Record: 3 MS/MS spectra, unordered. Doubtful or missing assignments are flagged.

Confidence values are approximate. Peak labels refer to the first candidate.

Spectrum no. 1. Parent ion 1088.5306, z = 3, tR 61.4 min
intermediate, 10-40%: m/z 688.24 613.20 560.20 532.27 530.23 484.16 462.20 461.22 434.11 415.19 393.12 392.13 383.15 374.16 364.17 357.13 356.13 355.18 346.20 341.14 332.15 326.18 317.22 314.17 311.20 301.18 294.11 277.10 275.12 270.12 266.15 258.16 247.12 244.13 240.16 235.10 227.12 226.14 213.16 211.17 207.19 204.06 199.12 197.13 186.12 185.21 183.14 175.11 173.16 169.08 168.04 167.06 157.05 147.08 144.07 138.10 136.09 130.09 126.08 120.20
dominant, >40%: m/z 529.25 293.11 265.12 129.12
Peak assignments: no ion series assigned
Potential peptides: no confident match

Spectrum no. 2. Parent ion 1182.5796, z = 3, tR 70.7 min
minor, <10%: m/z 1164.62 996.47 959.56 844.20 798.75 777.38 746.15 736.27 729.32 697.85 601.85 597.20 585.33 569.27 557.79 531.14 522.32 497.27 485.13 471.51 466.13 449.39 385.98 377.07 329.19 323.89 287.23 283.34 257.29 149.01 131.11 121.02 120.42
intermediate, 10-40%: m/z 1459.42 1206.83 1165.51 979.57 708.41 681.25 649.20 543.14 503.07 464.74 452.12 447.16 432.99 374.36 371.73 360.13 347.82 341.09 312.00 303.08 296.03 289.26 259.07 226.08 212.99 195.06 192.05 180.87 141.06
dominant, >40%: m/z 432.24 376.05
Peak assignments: no ion series assigned
Potential peptides: no confident match

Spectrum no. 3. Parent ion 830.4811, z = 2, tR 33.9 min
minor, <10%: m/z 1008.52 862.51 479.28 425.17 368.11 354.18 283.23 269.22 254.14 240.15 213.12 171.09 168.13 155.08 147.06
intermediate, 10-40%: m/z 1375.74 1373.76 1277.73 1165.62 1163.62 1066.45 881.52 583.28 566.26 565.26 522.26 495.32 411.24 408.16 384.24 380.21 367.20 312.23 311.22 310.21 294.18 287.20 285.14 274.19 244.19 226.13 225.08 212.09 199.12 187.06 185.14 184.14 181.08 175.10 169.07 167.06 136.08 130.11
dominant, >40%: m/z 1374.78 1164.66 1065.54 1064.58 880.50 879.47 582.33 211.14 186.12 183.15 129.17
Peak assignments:
| m/z | ion |
|---|---|
| 175.10 | y1+ |
| 274.19 | y2+ |
| 582.33 | y6+ |
| 879.47 | y9+ |
| 1064.58 | y11+ |
| 1163.62 | y12+ |
| 1373.76 | y14+ |
| 186.12 | b2+ |
| 287.20 | b3+ |
| 384.24 | b4+ |
| 354.18 | y3-NH3+ |
| 411.24 | y4-NH3+ |
| 565.26 | y6-NH3+ |
| 862.51 | y9-NH3+ |
| 169.07 | b2-NH3+ |
| 269.22 | b3-H2O+ |
| 367.20 | b4-NH3+ |
| 479.28 | b5-H2O+ |
Potential peptides:
  GKTPIVGQPSIPGGPVR (99%)
Precursor error: +0.5 ppm; Species: Bos taurus; Specificity: one end was not made by the enzyme

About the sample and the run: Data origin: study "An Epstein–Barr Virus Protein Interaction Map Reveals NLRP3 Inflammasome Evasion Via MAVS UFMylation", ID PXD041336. Derived from Homo sapiens. P3HR-1 ZHT/RHT cells induced lytic (4HT, sodium butyrate, 24 h) plus doxycycline bait induction 15 h; NP40 lysis, anti-HA agarose IP, HA peptide elution, TCA precipitation, trypsin digestion, C18; nanoLC 75 cm column, Orbitrap Fusion Lumos DDA, HCD ion-trap MS2, label-free. Digestion: trypsin. Fragmentation: HCD; instrument: Orbitrap Fusion Lumos. Fragment masses are of low resolution, good to about 0.5 m/z.